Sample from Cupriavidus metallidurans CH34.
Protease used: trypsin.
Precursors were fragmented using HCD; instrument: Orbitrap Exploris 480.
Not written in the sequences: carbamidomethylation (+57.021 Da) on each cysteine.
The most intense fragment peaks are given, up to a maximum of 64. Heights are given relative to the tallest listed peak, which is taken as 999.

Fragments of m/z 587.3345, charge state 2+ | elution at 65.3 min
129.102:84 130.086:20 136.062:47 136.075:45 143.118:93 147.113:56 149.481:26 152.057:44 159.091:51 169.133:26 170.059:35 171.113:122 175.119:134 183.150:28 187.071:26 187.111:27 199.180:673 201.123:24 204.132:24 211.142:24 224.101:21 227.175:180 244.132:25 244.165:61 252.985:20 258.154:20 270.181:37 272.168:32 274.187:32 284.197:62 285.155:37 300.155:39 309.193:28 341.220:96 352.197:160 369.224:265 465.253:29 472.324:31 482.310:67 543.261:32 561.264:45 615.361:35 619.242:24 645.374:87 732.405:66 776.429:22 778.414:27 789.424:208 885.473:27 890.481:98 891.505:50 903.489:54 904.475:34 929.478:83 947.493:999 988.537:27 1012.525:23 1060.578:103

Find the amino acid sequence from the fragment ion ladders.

Precursor m/z = 587.3345, charge = 2+, neutral mass = 1172.654 Da.

The y ions, taken from the C-terminus, build up from water plus a proton (19.018):
y1 175.119: +156.101 = R
y2 272.168: +97.049 = P
y3 369.224: +97.056 = P
y4 482.310: +113.086 = L/I
y5 645.374: +163.064 = Y
y6 732.405: +87.031 = S
y7 789.424: +57.019 = G
y8 890.481: +101.057 = T
y9 947.493: +57.012 = G
y10 1060.578: +113.085 = L/I
Last y ion to MH+: 113.08 = L/I

Beginning at a proton (1.007), read the b ions from the N-terminus:
b2 227.175: +226.168 = tentatively L/I + L/I
b3 284.197: +57.022 = G

For the matched peptide, IIGTGSYLPPR, the calculated mass is 1172.655 Da. Note that the steps do not separate L from I.

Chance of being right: 99%
Interpreted peaks:
Y immonium	136.08
internal IG-CO	143.12
internal IG	171.11
y1	175.12
a2	199.18
b2	227.18
y2	272.17
b3	284.20
y3-NH3	352.20
y3	369.22
y4	482.31
y5	645.37
y6	732.41
y7	789.42
y8	890.48
y9-H2O	929.48
y9	947.49
y10	1060.58